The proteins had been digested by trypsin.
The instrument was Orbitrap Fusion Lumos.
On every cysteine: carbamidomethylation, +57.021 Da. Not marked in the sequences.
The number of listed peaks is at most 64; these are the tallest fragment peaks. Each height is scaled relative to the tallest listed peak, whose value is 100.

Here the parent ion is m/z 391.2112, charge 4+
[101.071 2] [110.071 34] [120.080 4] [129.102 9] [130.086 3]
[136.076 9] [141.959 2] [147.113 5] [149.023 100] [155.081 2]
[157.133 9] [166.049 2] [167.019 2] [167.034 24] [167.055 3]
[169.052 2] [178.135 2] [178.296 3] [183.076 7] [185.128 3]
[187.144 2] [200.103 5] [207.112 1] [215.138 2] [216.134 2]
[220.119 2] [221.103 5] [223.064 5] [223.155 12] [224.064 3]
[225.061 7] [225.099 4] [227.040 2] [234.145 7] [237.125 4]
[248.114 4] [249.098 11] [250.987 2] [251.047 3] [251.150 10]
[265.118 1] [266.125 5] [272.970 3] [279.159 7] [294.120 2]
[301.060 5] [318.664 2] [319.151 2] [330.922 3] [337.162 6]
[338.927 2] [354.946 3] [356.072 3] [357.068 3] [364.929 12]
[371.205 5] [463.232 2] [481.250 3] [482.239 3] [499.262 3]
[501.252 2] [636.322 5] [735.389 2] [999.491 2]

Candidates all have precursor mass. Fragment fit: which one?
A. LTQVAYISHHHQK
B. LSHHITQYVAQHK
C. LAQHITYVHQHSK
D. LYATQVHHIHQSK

Choice C, LAQHITYVHQHSK.

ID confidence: high, 99%
Fragment ions:
110.071 immonium H
157.133 a2
136.076 immonium Y
129.102 y1-H2O
234.145 y2
337.162 int. AQH
636.322 y5
371.205 y3
147.113 y1
499.262 y4
482.239 y4-NH3
130.086 y1-NH3
481.250 y4-H2O
185.128 b2
735.389 y6
101.071 immonium Q
318.664 y5(2+)
216.134 y2-H2O
999.491 y8